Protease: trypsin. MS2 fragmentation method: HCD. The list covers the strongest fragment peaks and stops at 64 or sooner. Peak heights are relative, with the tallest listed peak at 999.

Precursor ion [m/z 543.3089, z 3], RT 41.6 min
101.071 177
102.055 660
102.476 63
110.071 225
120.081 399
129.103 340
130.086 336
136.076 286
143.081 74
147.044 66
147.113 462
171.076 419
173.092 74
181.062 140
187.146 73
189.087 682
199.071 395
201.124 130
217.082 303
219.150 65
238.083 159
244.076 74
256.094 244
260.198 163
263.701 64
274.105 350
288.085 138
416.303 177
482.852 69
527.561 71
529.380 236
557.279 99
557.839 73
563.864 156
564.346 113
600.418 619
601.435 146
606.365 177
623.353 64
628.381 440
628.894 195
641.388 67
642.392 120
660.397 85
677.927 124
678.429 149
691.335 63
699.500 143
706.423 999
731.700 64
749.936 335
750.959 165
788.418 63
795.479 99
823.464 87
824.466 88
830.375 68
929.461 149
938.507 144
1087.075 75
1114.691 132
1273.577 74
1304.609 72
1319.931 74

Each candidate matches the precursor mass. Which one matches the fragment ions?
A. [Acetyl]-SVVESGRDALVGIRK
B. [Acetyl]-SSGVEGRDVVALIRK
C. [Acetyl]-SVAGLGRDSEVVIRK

[Acetyl]-SSGVEGRDVVALIRK, labeled B.

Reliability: confident, 99%
Annotated peaks:
- y1, 147.113
- y3, 416.303
- y4, 529.380
- y5, 600.418
- y6, 699.500
- y10++, 563.864
- y11++, 628.381
- y13++, 706.423
- y14++, 749.936
- b2, 217.082
- b3, 274.105
- b8, 830.375
- y1-H2O, 129.103
- y1-NH3, 130.086
- b2-H2O, 199.071
- b3-H2O, 256.094
- a1, 102.055
- a2, 189.087